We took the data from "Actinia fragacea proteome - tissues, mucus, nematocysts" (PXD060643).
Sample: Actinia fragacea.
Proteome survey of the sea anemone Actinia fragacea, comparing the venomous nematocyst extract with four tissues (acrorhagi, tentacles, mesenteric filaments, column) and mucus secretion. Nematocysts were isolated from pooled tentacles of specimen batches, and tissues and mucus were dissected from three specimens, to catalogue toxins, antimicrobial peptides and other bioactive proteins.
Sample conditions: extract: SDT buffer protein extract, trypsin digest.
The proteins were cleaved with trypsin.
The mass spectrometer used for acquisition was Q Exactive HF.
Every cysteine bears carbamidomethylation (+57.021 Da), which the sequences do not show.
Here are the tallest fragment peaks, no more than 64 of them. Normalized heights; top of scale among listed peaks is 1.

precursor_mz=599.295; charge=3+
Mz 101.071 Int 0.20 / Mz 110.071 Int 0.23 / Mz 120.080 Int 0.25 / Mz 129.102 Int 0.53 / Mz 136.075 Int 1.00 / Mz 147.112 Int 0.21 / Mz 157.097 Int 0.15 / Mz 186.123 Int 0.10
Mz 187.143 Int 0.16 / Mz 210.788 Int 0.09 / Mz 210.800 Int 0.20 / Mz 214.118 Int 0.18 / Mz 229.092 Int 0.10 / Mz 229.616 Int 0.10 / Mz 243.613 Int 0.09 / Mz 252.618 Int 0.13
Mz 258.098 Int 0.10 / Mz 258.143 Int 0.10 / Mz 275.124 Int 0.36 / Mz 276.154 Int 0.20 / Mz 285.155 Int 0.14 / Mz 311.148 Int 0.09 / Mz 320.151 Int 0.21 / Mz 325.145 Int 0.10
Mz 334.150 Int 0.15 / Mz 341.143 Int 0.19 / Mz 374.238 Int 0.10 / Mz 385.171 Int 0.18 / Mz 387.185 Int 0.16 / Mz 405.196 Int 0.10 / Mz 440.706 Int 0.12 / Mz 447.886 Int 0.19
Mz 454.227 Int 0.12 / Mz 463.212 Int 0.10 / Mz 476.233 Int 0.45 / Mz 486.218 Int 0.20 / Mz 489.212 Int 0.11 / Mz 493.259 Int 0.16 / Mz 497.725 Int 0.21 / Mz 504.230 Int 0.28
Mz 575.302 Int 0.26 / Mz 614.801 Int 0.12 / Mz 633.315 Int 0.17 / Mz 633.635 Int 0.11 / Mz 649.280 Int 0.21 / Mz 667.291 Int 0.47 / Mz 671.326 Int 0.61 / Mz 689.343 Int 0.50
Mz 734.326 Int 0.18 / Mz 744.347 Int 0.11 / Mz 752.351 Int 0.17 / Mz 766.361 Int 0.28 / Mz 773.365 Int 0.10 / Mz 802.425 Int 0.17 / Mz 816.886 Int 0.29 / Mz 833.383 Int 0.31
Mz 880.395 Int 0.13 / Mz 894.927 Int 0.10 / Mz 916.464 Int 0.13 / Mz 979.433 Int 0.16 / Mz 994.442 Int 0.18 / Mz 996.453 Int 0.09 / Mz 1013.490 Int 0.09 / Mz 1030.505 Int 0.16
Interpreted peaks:
101.071	Imm-Q
110.071	Imm-H
129.102	y(1)-H2O
136.075	Imm-Y
147.112	y(1)
186.123	int. VN-CO
214.118	int. VN
229.092	int. NN
229.616	y(4)-H2O(2+)
243.613	b(4)-H2O(2+)
252.618	b(4)(2+)
258.143	y(2)-H2O
275.124	b(2)
276.154	y(2)
285.155	int. NVA
325.145	b(5)-H2O(2+)
334.150	b(5)(2+)
385.171	b(3)-H2O
387.185	y(3)-H2O
405.196	y(3)
440.706	b(7)(2+)
476.233	y(4)
486.218	b(4)-H2O
489.212	b(8)-NH3(2+)
497.725	b(8)(2+)
504.230	b(4)
575.302	y(5)
649.280	b(5)-H2O
667.291	b(5)
671.326	y(6)-H2O
689.343	y(6)
752.351	b(13)-NH3(2+)
766.361	b(6)
802.425	y(7)
880.395	b(7)
916.464	y(8)
994.442	b(8)
1013.490	y(9)-NH3
1030.505	y(9)
Peptide: HHQTYVNNLNVAEEK
ID confidence: 99%
Chemical formula: C77H118N24O26
Calculated monoisotopic mass: 1794.8649 Da
Matched intensity: 70%
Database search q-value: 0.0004
Source protein: Superoxide dismutase (LOC116292528, A0A6P8HSS1)
Residues: 56-70
Observed mass: 1794.863 Da
Residues the ladder does not order: Q3-T4